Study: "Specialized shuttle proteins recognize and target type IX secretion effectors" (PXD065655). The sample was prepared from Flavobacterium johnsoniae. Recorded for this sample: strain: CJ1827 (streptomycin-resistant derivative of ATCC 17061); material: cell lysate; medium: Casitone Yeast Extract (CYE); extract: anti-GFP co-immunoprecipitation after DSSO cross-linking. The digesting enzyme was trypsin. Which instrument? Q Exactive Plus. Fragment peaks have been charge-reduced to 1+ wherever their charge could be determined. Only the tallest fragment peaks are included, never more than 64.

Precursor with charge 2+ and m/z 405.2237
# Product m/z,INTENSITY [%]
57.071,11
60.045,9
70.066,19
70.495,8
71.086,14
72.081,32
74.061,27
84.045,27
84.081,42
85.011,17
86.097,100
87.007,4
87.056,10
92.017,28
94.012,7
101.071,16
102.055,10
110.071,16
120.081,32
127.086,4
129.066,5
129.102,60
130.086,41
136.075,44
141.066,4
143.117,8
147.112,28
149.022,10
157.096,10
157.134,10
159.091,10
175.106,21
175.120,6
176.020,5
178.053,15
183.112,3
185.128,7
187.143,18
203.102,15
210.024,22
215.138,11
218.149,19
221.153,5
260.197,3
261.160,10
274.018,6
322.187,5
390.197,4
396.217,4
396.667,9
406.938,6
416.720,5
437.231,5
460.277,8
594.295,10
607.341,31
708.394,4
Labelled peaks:
86.097  imm L/I
129.102  y_1-H2O
84.081  imm K-NH3
130.086  y_1-NH3
120.081  imm F
607.341  y_5
147.112  y_1
74.061  a_1
84.045  imm E-H2O
175.106  a_2
218.149  y_2
203.102  b_2
102.055  imm E
460.277  y_4
708.394  y_6
396.217  precursor-H2O^2
Interpretation: TTFLEAK (confident)
Modifications: none; Monoisotopic mass: 808.4331 Da; Backbone bonds with an ion: 5 of 6; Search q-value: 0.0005; Measured neutral mass: 808.433 Da; Order taken from the database: L4-E5